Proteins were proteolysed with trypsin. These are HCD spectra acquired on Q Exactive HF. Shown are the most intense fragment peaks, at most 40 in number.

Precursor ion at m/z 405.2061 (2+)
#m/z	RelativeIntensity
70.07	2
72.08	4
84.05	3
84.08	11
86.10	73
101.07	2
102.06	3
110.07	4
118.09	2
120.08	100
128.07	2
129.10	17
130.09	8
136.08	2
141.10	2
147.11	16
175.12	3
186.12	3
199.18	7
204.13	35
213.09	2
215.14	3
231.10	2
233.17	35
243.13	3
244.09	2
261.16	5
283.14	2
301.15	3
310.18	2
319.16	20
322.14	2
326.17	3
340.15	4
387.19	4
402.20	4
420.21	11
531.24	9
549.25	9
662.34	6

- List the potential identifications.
  FLETN[Deamidated]GK
P(correct): 99%

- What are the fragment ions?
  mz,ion
84.05,immonium E-H2O
84.08,immonium K-NH3
86.10,immonium L/I
102.06,immonium E
120.08,immonium F
129.10,y1-H2O
130.09,y1-NH3
147.11,y1
186.12,y2-H2O
204.13,y2
213.09,ET-H2O internal
215.14,LE-CO internal
231.10,ET internal
233.17,a2
243.13,LE internal
261.16,b2
301.15,y3-H2O
319.16,y3
402.20,y4-H2O
420.21,y4
531.24,y5-H2O
549.25,y5
662.34,y6

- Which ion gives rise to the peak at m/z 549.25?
  m/z 549.25 is y5: the last 5 residues (ETNGK), charge 1+.

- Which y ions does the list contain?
  y1, y2, y3, y4, y5 and y6.

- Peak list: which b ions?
  b2.

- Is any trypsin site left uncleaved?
  Zero missed sites.